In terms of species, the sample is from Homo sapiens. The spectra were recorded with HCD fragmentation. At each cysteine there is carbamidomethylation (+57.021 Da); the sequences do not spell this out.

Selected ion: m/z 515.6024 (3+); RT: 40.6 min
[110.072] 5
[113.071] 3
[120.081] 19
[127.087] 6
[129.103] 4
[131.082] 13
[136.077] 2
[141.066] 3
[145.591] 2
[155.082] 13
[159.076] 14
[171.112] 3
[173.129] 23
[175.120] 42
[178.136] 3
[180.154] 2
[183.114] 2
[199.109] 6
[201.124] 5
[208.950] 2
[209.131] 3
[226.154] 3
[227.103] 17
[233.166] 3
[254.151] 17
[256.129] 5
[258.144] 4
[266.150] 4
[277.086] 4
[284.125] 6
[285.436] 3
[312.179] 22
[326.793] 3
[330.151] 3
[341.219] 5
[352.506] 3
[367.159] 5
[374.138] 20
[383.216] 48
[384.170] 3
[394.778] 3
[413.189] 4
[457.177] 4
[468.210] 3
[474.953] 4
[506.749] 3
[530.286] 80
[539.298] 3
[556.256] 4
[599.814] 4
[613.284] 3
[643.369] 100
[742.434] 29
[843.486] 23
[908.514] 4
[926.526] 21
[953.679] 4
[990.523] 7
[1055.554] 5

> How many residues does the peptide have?
Its length is 14 residues.

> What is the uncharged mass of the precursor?
Mass (neutral) 1543.785 Da, computed as (m/z − 1.00728) × 3.

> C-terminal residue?
Arginine [R].

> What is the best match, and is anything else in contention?
ASLGPEM(ox)TVLFAHR [secure, 99%]

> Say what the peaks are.
110.072 -> Imm-H, 120.081 -> Imm-F, 127.087 -> internal-GP-CO, 131.082 -> a(2), 141.066 -> b(2)-H2O, 155.082 -> internal-GP, 159.076 -> b(2), 171.112 -> internal-LG, 173.129 -> internal-SL-CO, 175.120 -> y(1), 183.114 -> internal-SL-H2O, 199.109 -> internal-PE-CO, 201.124 -> internal-SL, 227.103 -> internal-PE, 254.151 -> b(3)-H2O, 258.144 -> internal-SLG, 277.086 -> internal-EM(ox), 284.125 -> internal-GPE, 312.179 -> y(2), 374.138 -> internal-PEM(ox), 383.216 -> y(3), 530.286 -> y(4), 643.369 -> y(5), 742.434 -> y(6), 843.486 -> y(7), 926.526 -> y(8)-CH4SO, 990.523 -> y(8)

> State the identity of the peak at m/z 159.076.
The peak at m/z 159.076 is assigned to b(2), which represents the first 2 residues (AS), charge 1+.

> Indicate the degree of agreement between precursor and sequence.
Theoretical m/z = 515.6012, thus error = +2.4 ppm.

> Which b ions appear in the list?
b2.

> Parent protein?
E3 ubiquitin-protein ligase SH3RF2 (SH3RF2, Q8TEC5), residues 679 to 692.